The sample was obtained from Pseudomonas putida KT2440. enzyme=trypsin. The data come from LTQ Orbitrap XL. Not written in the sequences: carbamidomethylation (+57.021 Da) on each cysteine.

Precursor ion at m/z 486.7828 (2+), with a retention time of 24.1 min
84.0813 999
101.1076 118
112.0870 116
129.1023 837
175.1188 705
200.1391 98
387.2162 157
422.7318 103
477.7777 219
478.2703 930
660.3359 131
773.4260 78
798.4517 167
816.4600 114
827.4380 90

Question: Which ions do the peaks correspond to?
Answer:
* 175.1188 = y1
* 660.3359 = y5
* 773.4260 = y6
* 387.2162 = y6²⁺
* 422.7318 = y7²⁺
* 200.1391 = b2
* 798.4517 = b7
* 827.4380 = y7-NH3
* 101.1076 = a1
* 477.7777 = precursor-H2O²⁺
* 478.2703 = precursor-NH3²⁺
* 84.0813 = imm. K-NH3
* 112.0870 = imm. R-NH3

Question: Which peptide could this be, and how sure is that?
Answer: KAIEEARR
Confidence: 98%

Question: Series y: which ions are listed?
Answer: y1, y5, y6 and y7.